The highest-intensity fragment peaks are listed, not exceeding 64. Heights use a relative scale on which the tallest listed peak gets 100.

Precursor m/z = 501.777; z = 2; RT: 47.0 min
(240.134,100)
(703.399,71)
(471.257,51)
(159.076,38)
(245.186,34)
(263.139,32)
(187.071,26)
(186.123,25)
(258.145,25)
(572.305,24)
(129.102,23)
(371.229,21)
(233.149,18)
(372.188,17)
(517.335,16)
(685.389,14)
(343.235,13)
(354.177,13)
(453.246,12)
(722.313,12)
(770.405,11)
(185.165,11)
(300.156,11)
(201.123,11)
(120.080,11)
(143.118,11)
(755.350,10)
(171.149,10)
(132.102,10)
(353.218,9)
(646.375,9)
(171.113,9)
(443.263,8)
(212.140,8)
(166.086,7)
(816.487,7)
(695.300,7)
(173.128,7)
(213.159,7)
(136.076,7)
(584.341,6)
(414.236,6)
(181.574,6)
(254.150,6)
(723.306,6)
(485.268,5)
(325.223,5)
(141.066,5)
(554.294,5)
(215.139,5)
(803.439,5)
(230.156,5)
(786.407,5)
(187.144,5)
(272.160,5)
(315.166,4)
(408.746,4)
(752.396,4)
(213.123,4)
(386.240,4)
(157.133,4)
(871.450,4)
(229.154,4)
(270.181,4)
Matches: {"DAIGEGKVTL": "99%"}
Modifications: none | Formula: C43H75N11O16 | Cleavages seen: 6 of 9 | Termini: one end was not made by the enzyme | Order not shown by the fragments: D1-A2, G6-V8
Fragment ions:
703.399 y7
159.076 a2
187.071 b2
233.149 y2
372.188 internal GEGK
517.335 y5
685.389 y7-18
770.405 b8
300.156 b3
132.102 y1
646.375 y6
816.487 y8
414.236 internal EGKV
215.139 y2-18
272.160 a3
315.166 internal EGK
408.746 y8^2+
752.396 b8-18
386.240 internal GKVT
871.450 b9

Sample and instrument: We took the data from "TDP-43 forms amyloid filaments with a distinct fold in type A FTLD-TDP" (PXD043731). Taxon: Homo sapiens. Cleavage enzyme: chymotrypsin. The fragmentation method was HCD, and the measurements were made on Orbitrap Eclipse.